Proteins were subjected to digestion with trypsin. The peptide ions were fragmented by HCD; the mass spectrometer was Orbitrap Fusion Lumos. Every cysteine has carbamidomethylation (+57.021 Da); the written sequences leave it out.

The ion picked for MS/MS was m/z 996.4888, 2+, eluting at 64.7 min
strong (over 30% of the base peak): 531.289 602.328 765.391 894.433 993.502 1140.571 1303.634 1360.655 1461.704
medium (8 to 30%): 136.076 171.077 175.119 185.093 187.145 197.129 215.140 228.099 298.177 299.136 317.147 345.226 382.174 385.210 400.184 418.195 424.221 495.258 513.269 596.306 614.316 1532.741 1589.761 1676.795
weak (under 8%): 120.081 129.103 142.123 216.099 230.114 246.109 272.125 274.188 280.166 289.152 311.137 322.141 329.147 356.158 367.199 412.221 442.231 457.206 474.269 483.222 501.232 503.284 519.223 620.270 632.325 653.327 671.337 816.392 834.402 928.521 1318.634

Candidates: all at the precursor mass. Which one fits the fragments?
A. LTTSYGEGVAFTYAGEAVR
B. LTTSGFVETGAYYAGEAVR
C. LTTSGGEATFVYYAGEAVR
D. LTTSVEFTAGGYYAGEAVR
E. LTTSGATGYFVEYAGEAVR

E, that is, LTTSGATGYFVEYAGEAVR. b and y ion matches: 11 for A, 13 for B, 12 for C, 11 for D and 18 for E.

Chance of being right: 0.99
Annotated peaks: y10 = 1140.571, y12 = 1360.655, y8 = 894.433, y9 = 993.502, b14 = 1461.704, y7 = 765.391, y11 = 1303.634, y5 = 531.289, y6 = 602.328, y1 = 175.119, b3-H2O = 298.177, y3 = 345.226, b2 = 215.140, y15 = 1589.761, b2-H2O = 197.129, a2 = 187.145, y14 = 1532.741, b6-H2O = 513.269, internal-TSGA = 317.147, internal-TSG-H2O = 228.099, imm(Y) = 136.076, b4-H2O = 385.210, b7-H2O = 614.316, y16 = 1676.795, internal-SGA = 216.099, imm(F) = 120.081, b9-H2O = 834.402, b5-H2O = 442.231, b8-H2O = 671.337, internal-AGEA = 329.147, internal-TSG = 246.109, y2 = 274.188, y4 = 474.269, internal-YF = 311.137, internal-GAT = 230.114, b7 = 632.325, internal-TGY = 322.141